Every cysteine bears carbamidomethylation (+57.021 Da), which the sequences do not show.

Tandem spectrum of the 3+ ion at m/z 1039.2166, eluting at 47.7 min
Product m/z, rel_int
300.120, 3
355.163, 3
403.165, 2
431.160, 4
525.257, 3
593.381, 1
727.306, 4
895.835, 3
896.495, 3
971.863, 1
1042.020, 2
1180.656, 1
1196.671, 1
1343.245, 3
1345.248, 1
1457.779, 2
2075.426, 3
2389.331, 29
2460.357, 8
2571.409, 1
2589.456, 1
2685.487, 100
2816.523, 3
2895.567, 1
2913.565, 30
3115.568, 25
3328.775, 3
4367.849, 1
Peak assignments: y21 2389.331, y22 2460.357, y24 2685.487, y24²⁺ 1343.245, y25 2816.523, y26 2913.565, y26³⁺ 971.863, b3 300.120, b4 431.160, b7 727.306, y16-NH3²⁺ 896.495, y23-NH3 2571.409, y26-H2O 2895.567, a4 403.165
Possible identities:
1) SDPMPQAPALWIETTAYALLHLLLHEGK | 60%
Observed mass: 3114.628 Da

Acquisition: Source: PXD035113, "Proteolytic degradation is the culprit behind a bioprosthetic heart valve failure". Source species: Homo sapiens. Proteins were proteolysed with trypsin. For these measurements the instrument was maXis.